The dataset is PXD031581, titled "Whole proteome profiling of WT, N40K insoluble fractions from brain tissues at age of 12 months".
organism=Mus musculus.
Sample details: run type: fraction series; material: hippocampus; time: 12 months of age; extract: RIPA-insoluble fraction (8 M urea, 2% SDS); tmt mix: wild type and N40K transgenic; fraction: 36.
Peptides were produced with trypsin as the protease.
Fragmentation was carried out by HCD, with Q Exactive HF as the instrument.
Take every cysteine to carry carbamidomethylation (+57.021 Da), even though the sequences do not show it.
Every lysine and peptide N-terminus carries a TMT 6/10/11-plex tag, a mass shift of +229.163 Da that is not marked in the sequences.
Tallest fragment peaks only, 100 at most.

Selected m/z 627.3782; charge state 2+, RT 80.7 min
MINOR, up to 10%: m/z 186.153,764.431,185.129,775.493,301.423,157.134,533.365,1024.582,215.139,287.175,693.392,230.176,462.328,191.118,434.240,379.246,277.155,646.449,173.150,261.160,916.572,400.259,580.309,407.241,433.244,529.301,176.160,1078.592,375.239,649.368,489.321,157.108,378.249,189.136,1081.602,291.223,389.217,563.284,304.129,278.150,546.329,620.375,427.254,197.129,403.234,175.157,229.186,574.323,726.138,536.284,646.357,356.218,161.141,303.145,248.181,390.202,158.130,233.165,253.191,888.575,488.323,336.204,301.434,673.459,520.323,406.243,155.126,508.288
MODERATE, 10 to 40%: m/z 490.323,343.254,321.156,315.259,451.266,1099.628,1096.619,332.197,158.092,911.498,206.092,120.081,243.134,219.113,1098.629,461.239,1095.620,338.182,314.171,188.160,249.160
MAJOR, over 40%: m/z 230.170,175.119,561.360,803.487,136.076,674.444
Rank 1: LFAIEIYR
Posterior probability: 99%
Calculated monoisotopic mass: 1252.7382 Da
Precursor error: +2.9 ppm
Matched intensity: 76%
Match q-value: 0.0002
From protein: Cytoskeleton-associated protein 5 (Ckap5, A2AGT5)
Residues: 186-193
Species: Mus musculus
Neutral mass: 1252.742 Da
Explained peaks:
- y1, 175.12
- y2, 338.18
- y3, 451.27
- y4, 580.31
- y5, 693.39
- y6, 764.43
- y7, 911.50
- b1, 343.25
- b2, 490.32
- b3, 561.36
- b4, 674.44
- b5, 803.49
- b6, 916.57
- y1-H2O, 157.11
- y1-NH3, 158.09
- y2-NH3, 321.16
- y3-NH3, 434.24
- y4-NH3, 563.28
- a1, 315.26
- a2, 462.33
- a3, 533.37
- a4, 646.45
- a5, 775.49
- a6, 888.58
- internal AI-CO, 157.13
- internal AI, 185.13
- internal FA-CO, 191.12
- internal IE-CO, 215.14
- internal FA, 219.11
- internal IE, 243.13
- internal IY-CO, 249.16
- internal IY, 277.16
- internal AIE, 314.17
- internal FAI, 332.20
- internal IEI, 356.22
- internal AIEI, 427.25
- internal FAIE, 461.24
- Imm-F, 120.08
- Imm-Y, 136.08
- whole tag, 230.17